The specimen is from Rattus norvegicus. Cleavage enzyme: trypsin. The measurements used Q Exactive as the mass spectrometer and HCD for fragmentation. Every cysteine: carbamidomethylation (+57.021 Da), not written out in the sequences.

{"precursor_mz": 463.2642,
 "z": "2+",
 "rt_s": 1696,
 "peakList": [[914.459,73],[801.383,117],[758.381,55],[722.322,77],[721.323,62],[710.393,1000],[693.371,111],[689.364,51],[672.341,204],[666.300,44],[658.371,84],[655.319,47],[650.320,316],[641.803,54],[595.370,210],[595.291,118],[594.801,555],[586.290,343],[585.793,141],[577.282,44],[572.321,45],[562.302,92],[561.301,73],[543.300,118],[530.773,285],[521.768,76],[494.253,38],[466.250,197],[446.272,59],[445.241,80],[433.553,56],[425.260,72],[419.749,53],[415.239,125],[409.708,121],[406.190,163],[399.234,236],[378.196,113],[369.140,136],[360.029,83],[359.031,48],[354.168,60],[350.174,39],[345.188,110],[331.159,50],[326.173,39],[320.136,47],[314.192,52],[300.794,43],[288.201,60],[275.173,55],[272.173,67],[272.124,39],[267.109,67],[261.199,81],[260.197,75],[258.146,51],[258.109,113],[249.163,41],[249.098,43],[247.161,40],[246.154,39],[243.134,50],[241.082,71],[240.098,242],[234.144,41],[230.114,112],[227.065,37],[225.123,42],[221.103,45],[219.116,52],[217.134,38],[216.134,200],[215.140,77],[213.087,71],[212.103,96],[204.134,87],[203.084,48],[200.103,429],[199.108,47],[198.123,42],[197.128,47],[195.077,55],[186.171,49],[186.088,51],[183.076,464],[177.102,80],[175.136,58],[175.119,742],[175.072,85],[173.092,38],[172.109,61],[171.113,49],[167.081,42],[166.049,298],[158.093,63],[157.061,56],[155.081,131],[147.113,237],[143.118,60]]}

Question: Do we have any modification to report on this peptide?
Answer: Yes; deamidation on N3.

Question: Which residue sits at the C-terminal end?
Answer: Arginine, i.e. R.

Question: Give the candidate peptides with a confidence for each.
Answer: SKN[+0.9840]GIHLR (99%)

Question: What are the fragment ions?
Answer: 175.119 -> y1; 288.201 -> y2; 425.260 -> y3; 595.370 -> y5; 710.393 -> y6; 419.749 -> y7^2+; 216.134 -> b2; 331.159 -> b3; 158.093 -> y1-NH3; 693.371 -> y6-NH3; 198.123 -> b2-H2O; 199.108 -> b2-NH3

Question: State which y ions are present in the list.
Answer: y1, y2, y3, y5, y6 and y7.

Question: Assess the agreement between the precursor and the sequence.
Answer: The calculated value is m/z 463.2643, and the resulting error is -0.3 ppm.

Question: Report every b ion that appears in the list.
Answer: b2 and b3.

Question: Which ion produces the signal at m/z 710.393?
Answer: m/z 710.393 is y6: the last 6 residues (NGIHLR), charge 1+.